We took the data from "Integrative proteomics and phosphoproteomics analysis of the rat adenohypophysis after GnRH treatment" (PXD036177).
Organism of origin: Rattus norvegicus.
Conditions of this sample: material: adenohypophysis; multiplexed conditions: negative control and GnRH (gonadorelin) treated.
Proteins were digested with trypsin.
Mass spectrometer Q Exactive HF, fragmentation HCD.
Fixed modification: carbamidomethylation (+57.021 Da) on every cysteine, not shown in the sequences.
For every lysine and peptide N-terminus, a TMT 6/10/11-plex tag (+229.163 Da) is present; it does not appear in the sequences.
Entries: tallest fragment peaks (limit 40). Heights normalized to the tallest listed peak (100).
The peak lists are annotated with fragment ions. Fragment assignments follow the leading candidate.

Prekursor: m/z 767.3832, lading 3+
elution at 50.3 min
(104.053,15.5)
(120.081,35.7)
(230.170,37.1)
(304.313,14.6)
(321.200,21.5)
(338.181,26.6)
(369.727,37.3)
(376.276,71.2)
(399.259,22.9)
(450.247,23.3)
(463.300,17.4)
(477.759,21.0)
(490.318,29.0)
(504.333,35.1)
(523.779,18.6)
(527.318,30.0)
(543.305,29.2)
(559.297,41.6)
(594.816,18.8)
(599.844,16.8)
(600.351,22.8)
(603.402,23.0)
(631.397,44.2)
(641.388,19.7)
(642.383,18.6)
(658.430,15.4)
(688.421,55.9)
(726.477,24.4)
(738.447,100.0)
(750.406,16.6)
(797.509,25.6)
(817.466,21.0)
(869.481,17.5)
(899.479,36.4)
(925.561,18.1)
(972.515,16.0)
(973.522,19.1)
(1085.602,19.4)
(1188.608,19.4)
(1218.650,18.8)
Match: none found
Measured neutral mass: 2299.128 Da